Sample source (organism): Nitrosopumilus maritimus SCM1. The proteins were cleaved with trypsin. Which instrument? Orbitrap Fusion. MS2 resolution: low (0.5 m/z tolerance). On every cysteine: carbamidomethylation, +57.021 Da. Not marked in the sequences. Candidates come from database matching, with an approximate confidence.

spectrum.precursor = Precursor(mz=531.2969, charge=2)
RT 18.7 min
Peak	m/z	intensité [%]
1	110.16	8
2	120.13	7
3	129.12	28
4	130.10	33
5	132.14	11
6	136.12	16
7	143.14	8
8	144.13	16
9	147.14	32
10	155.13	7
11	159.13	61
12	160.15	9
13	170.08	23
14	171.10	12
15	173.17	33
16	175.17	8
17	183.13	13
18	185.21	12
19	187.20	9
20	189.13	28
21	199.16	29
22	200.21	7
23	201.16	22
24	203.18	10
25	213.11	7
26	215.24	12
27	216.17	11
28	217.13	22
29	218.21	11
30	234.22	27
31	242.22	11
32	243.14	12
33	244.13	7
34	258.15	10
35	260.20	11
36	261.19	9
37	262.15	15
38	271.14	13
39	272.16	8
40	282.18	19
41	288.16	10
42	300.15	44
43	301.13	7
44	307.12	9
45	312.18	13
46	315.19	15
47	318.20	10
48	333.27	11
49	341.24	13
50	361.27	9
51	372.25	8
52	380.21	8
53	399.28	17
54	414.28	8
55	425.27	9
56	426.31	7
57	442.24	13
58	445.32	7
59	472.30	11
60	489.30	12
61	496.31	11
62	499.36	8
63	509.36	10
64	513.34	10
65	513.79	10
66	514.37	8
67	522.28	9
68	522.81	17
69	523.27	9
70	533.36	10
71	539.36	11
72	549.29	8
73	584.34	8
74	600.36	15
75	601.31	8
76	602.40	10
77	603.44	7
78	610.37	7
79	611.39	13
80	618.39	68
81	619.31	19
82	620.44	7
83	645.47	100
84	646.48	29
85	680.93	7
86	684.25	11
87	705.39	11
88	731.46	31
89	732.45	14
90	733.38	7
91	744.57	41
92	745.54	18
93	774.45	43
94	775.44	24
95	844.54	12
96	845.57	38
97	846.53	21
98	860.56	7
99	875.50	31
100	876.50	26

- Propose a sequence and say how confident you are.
  DTTVISNLAK
Confidence: confident, 99%
Other contenders: none close

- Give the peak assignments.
  129.12  y1-H2O+
130.10  y1-NH3+
147.14  y1+
189.13  a2+
199.16  b2-H2O+
201.16  y2-NH3+
217.13  b2+
218.21  y2+
300.15  b3-H2O+
318.20  b3+
399.28  b4-H2O+
445.32  y4+
522.28  prec-H2O++
645.47  y6+
646.48  y6+ isotope
731.46  b7+
732.45  b7+ isotope
744.57  y7+
745.54  y7+ isotope
844.54  b8+
845.57  y8+
846.53  y8+ isotope

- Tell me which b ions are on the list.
  b2, b3, b7 and b8.

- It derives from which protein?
  Poly(3-hydroxyalkanoate) polymerase subunit PhaC (Nmar_0991, A9A3F5), residues 179 to 188.

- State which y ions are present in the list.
  y1, y2, y4, y6, y7 and y8.